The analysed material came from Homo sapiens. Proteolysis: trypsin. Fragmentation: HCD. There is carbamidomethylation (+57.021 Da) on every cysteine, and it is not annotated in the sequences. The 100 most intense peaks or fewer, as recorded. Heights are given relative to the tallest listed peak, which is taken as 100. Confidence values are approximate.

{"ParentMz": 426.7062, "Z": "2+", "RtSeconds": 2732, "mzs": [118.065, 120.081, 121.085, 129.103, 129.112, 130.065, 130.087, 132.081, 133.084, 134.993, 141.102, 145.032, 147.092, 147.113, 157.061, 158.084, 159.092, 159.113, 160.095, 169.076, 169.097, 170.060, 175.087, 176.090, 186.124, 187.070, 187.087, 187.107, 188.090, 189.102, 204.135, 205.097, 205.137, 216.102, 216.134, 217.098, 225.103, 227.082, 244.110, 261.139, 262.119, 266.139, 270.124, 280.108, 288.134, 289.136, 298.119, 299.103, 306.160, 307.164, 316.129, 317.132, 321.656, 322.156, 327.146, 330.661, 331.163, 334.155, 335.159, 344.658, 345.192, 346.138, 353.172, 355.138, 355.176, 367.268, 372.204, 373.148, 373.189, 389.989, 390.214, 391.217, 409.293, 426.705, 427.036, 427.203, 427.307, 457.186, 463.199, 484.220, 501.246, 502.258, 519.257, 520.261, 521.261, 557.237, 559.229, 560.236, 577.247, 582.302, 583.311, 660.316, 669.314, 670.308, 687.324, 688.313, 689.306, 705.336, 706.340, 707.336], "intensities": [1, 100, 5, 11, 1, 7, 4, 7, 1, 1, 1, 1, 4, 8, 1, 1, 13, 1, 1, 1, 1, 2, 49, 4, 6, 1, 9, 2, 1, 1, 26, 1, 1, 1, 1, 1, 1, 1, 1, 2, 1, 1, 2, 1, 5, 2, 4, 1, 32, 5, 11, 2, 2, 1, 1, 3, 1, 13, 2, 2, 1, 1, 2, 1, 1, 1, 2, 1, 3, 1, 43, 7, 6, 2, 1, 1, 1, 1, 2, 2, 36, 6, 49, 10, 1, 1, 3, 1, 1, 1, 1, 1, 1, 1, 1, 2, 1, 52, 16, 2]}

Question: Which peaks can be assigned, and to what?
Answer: 147.113 is y(1), 204.135 is y(2), 390.214 is y(3), 519.257 is y(4), 705.336 is y(5), 353.172 is y(5)++, 334.155 is b(2), 463.199 is b(3), 129.103 is y(1)-H2O, 130.087 is y(1)-NH3, 186.124 is y(2)-H2O, 187.107 is y(2)-NH3, 372.204 is y(3)-H2O, 373.189 is y(3)-NH3, 501.246 is y(4)-H2O, 687.324 is y(5)-H2O, 688.313 is y(5)-NH3, 344.658 is y(5)-NH3++, 306.160 is a(2), 426.705 is p++, 244.110 is internal WG, 288.134 is internal WE-CO, 298.119 is internal WE-H2O, 316.129 is internal WE, 355.138 is internal EWG-H2O, 373.148 is internal EWG, 559.229 is internal WEWG, 120.081 is imm F, 159.092 is imm W, 121.085 is imm F 13C, 160.095 is imm W 13C, 205.137 is y(2) 13C, 289.136 is internal WE-CO 13C, 307.164 is a(2) 13C, 317.132 is internal WE 13C, 335.159 is b(2) 13C, 391.217 is y(3) 13C, 427.203 is p++ 13C, 520.261 is y(4) 13C, 521.261 is y(4) 13C2, 560.236 is internal WEWG 13C, 706.340 is y(5) 13C

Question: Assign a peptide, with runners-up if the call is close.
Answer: FWEWGK (high)

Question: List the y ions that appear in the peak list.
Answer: y1, y2, y3, y4 and y5.

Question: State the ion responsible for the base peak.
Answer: The m/z 120.081 peak is imm F, meaning the immonium ion of phenylalanine.

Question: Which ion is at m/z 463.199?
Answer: At m/z 463.199 the ion is b(3), which denotes the first 3 residues (FWE), charge 1+.